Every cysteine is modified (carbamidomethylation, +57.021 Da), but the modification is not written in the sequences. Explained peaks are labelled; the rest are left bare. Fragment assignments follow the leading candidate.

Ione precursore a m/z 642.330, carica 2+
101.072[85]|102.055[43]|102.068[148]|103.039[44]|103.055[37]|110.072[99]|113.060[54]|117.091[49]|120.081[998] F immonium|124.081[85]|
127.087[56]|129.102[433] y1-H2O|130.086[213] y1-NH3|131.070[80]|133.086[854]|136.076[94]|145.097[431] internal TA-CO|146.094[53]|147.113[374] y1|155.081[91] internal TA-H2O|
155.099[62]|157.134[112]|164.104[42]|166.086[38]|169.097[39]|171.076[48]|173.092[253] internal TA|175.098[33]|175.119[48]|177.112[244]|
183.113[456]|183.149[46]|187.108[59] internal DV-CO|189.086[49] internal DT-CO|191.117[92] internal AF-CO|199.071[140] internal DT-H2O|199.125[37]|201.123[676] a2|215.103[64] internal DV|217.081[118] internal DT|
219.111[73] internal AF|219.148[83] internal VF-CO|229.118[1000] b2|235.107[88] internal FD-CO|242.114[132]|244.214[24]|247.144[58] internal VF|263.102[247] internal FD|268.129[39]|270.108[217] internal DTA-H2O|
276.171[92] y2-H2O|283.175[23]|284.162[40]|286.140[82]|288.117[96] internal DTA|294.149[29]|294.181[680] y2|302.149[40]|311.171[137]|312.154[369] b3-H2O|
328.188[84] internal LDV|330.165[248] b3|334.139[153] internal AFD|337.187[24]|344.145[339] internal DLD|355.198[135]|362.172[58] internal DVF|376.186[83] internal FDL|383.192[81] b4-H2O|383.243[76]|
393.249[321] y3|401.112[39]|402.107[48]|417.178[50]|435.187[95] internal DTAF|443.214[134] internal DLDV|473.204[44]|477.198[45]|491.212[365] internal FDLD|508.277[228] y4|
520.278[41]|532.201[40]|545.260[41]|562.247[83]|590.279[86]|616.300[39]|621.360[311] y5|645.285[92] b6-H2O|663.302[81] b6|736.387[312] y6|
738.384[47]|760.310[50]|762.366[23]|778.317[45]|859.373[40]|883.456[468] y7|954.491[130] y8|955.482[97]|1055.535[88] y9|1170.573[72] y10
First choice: LDTAFDLDVFK
Confidence in the match: 99%
PTMs: none
Elemental formula: C60H90N12O19
Share of listed intensity explained: 70%
Protein: 2-oxoglutarate dehydrogenase complex component E1 (OGDH, Q02218)
Location: 1010-1020
Organism: Homo sapiens
Observed mass: 1282.645 Da

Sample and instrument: Organism: Homo sapiens. The study characterises protein phosphorylation changes in human primary macrophages infected with influenza A virus (H3N2 Udorn) for 6 hours, compared with uninfected cells. Digested lysates were fractionated by strong cation exchange, and the fractions were phosphopeptide-enriched and analysed by LC-MS/MS. Sample details: material: primary macrophages; treatment: influenza A virus infection (H3N2 Udorn); time: 6 h; extract: phosphopeptide enrichment (iron affinity); method: Q Exactive positive DDA top10 HCD, 110 min gradient. Fragmented using HCD.